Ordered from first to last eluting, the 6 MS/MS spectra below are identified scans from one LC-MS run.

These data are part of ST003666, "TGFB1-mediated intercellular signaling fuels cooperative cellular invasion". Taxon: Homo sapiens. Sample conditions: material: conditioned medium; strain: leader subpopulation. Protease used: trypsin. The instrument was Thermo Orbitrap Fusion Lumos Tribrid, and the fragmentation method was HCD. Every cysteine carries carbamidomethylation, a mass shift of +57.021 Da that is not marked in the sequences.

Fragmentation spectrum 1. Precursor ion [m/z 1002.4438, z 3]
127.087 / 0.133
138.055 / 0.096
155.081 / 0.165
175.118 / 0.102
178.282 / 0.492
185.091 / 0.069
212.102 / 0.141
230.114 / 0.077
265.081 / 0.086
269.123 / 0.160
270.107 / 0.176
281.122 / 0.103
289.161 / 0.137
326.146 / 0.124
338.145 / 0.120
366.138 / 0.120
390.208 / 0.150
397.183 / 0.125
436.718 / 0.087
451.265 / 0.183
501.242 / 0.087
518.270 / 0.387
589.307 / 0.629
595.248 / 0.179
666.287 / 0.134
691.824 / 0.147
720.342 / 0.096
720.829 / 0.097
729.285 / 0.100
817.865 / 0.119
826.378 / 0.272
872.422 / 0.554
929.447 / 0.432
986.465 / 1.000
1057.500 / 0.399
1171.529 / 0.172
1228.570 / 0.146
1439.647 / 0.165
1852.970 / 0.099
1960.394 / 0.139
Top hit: GTGGSTGDADGPGGPGIPDGPGGNAGGPGEAGATGGR (confidence 90%)
Molecular formula: C119H185N41O51; Theoretical neutral mass: 3004.3143 Da; Error: -1.6 ppm; Order not fixed by the main ion series: G1-I17, P18-D19, P21-G22, P28-E30, G32-A33
Peak assignments: int. GP-28 127.09 | int. GP 155.08 | y1 175.12 | int. GPG 212.10 | int. GAT 230.11 | int. GPGG 269.12 | int. DGP 270.11 | y3 289.16 | int. PGGN 326.15 | y4 390.21 | int. PGGNA 397.18 | y10(2+) 436.72 | y6-17 501.24 | y6 518.27 | y7 589.31 | y17(2+) 691.82 | y18(2+) 720.34 | y20-17(2+) 817.87 | y20(2+) 826.38 | y10 872.42 | y11 929.45 | y12 986.47 | y13 1057.50 | y14 1171.53 | y15 1228.57 | y18 1439.65

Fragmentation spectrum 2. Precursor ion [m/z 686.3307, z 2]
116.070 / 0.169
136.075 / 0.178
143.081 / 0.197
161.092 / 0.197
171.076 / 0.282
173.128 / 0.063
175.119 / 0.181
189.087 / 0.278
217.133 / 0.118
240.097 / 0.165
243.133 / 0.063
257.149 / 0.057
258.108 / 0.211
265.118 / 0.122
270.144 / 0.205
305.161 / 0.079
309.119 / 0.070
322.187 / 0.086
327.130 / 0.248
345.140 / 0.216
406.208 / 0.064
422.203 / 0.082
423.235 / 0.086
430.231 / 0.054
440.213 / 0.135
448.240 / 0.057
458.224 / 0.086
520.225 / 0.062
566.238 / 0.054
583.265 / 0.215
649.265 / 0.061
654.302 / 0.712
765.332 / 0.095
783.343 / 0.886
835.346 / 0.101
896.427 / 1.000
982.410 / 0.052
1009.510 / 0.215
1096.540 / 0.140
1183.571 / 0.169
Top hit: TSSSRSSSRSSSR (confidence 90%)
Molecular formula: C49H90N22O24; Theoretical neutral mass: 1370.6498 Da; Error: -2.2 ppm; Order not fixed by the main ion series: T1-S2, R5-S12
Peak assignments: a2 161.09 | b2-18 171.08 | y1 175.12 | b2 189.09 | b3-18 258.11 | b4-18 345.14 | y9 1009.51 | y10 1096.54 | y11 1183.57
Likely also present: YEPFWEDEEK (2+), giving y4 520.23 | y5 649.27 | y6 835.35 | y7 982.41

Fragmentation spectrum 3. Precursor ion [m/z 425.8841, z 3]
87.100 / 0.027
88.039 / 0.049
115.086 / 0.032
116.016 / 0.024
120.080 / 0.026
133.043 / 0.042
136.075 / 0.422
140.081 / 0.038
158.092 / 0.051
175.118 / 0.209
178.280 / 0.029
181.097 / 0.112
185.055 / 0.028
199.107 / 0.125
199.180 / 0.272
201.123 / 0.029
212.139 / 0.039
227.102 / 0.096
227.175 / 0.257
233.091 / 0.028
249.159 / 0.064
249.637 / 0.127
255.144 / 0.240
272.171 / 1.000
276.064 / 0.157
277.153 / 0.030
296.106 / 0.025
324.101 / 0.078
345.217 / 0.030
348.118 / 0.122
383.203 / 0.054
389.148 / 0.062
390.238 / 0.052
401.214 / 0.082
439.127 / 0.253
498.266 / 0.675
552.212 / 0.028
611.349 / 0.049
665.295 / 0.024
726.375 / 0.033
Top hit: LIYYASKDM[Oxidation]R (confidence 85%)
Molecular formula: C57H90N14O17S; Theoretical neutral mass: 1274.6329 Da; Error: -1.9 ppm; Order not fixed by the main ion series: Y4-M9
Peak assignments: immonium D 88.04 | immonium Y 136.08 | y1-17 158.09 | y1 175.12 | a2 199.18 | b2 227.18 | b3 390.24

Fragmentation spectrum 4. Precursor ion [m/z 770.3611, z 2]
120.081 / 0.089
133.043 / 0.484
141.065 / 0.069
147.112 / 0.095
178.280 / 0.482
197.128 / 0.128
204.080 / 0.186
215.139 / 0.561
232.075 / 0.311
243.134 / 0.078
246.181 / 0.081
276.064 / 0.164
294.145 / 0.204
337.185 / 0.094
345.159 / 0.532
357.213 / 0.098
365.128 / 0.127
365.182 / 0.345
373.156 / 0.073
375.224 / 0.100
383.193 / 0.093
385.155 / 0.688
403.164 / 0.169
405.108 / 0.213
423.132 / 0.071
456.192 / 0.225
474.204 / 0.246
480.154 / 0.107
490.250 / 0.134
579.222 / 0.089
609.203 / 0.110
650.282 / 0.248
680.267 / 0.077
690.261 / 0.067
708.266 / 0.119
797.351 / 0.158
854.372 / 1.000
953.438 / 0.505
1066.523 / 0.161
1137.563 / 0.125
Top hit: EICALVGFCDEVK (confidence 99%)
Molecular formula: C66H106N16O22S2; Theoretical neutral mass: 1538.7109 Da; Error: -2.1 ppm; Order not fixed by the main ion series: E1-I2
Peak assignments: immonium F 120.08 | immonium C(cam) 133.04 | y1 147.11 | int. CA-28 204.08 | a2 215.14 | int. CA 232.08 | b2 243.13 | y2 246.18 | int. CD 276.06 | int. ICA 345.16 | y3-18 357.21 | int. GFC 365.13 | y3 375.22 | b3-18 385.16 | b3 403.16 | int. CDE 405.11 | int. FCD 423.13 | b4-18 456.19 | b4 474.20 | int. GFCD 480.15 | y4 490.25 | y5 650.28 | y6 797.35 | y7 854.37 | y8 953.44 | y9 1066.52 | y10 1137.56

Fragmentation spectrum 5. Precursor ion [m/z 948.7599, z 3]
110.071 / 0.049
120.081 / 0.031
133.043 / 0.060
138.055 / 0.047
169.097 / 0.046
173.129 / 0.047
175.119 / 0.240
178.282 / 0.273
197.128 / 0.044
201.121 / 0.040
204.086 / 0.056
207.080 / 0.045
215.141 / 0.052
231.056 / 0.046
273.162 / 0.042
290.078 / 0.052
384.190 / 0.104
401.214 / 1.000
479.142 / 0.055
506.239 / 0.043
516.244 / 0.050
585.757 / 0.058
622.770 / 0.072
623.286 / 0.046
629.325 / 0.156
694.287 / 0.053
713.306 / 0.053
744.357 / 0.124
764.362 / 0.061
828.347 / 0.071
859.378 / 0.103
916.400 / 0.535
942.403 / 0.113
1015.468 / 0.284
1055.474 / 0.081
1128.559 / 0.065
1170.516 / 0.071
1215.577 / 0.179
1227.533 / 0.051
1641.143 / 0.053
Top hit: M[Oxidation]SDEIVHNLDGCEISLVGDDLDPER (confidence 99%)
Molecular formula: C116H186N32O47S2; Theoretical neutral mass: 2843.2590 Da; Error: -0.4 ppm; Order not fixed by the main ion series: M1-E4, I5-H7, E13-I14, P23-E24
Peak assignments: immonium H 110.07 | immonium C(cam) 133.04 | int. IS-28 173.13 | y1 175.12 | int. IS 201.12 | a2 207.08 | int. CE 290.08 | y3-17 384.19 | y3 401.21 | b4 479.14 | y4 516.24 | b10(2+) 585.76 | y5 629.33 | b12(2+) 694.29 | y6 744.36 | b7-64 764.36 | b7 828.35 | y7 859.38 | y8 916.40 | b8 942.40 | y9 1015.47 | b9 1055.47 | y10 1128.56 | b10 1170.52 | y11 1215.58 | b11 1227.53

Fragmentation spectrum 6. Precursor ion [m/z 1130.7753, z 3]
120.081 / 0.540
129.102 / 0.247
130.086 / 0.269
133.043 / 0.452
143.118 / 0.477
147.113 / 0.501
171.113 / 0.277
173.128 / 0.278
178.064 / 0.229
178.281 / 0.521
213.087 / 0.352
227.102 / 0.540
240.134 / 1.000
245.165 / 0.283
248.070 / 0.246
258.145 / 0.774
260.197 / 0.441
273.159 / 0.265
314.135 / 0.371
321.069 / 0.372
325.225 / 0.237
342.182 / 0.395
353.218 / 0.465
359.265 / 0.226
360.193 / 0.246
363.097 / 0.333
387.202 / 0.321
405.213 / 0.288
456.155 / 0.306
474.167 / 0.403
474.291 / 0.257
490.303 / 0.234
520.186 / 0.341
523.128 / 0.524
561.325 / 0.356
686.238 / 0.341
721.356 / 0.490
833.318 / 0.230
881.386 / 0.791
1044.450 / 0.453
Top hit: GLSLFPESCPDFCCGTCDDQYCCSDVLK (confidence 90%)
Molecular formula: C139H208N36O51S6; Theoretical neutral mass: 3389.3113 Da; Error: -2.1 ppm; Order not fixed by the main ion series: G1-L2, L4-Q20
Peak assignments: immonium F 120.08 | y1-18 129.10 | y1-17 130.09 | immonium C(cam) 133.04 | a2 143.12 | y1 147.11 | b2 171.11 | int. PD 213.09 | int. PE 227.10 | b3-18 240.13 | int. SC 248.07 | b3 258.15 | y2 260.20 | int. PES 314.14 | int. CC 321.07 | b4-18 353.22 | y3 359.27 | int. CSD 363.10 | int. PESC 474.17 | y4 474.29 | int. CPDF 520.19 | int. CCSD 523.13 | y5 561.33 | y6 721.36 | y7 881.39 | y8 1044.45